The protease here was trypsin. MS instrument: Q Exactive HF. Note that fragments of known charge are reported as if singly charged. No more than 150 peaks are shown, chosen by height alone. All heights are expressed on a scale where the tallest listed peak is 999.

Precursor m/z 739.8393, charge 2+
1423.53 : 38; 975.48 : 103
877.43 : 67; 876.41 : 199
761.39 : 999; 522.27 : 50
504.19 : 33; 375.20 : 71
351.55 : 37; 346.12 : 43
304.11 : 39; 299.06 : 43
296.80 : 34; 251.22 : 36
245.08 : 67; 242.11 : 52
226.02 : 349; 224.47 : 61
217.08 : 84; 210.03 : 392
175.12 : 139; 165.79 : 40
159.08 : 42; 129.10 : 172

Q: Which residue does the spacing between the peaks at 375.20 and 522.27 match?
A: Here the gap is 147.07, a match for phenylalanine (F) with its residue mass of 147.07.

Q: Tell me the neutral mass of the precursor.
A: Neutral mass: 1477.664 Da; formula: (m/z − 1.00728) × 2.

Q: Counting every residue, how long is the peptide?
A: It has 14 residues.

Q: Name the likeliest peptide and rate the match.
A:
1. ASTDEVDPAAFAER, probability 99%

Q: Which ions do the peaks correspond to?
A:
y(1) +R: 175.12
y(3) +AE: 375.20
y(4) +F: 522.27
y(7) +PAA: 761.39
y(8) +D: 876.41
y(9) +V: 975.48
b(2) +AS: 159.08
b(5) +TDE: 504.19
b(3)-H2O: 242.11
internal TD: 217.08
internal DE: 245.08
internal STD: 304.11
internal TDE: 346.12

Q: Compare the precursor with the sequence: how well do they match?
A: The error is -3.0 ppm relative to the theoretical m/z of 739.8415.

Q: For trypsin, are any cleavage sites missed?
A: Count: 0.

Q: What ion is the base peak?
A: m/z 761.39 is identified as y(7), representing the last 7 residues (PAAFAER), charge 1+.